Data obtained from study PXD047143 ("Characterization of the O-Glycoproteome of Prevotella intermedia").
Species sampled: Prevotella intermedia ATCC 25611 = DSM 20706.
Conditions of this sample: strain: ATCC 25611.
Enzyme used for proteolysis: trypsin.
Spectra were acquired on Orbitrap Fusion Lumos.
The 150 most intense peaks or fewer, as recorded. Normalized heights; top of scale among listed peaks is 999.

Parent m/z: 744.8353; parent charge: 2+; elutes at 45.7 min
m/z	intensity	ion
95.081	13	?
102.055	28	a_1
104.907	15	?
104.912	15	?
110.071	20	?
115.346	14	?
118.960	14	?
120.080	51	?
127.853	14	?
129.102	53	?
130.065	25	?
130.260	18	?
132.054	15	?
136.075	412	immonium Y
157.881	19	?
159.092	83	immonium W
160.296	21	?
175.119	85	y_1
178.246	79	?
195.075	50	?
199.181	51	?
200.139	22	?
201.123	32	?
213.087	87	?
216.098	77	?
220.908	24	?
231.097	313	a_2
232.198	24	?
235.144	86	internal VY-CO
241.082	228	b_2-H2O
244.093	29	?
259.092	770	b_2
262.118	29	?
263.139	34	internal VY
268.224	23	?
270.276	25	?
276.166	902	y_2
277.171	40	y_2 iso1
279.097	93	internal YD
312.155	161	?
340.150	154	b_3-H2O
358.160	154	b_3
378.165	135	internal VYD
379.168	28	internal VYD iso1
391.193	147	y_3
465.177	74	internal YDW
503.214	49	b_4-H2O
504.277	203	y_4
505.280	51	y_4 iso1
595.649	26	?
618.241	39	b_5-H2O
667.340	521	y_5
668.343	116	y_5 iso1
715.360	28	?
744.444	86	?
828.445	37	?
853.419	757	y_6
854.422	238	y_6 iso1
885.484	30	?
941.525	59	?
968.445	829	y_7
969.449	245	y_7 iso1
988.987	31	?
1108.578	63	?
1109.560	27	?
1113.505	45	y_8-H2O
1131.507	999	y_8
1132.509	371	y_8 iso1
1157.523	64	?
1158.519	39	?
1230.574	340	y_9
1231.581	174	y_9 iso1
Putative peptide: EEVYDWYLDTR (confidence 0.99)
Elemental formula: C68H93N15O23
Theoretical neutral mass: 1487.6569 Da
Explained intensity: 85%
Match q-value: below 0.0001
Organism: Prevotella intermedia
Neutral mass: 1487.656 Da
Order taken from the database: none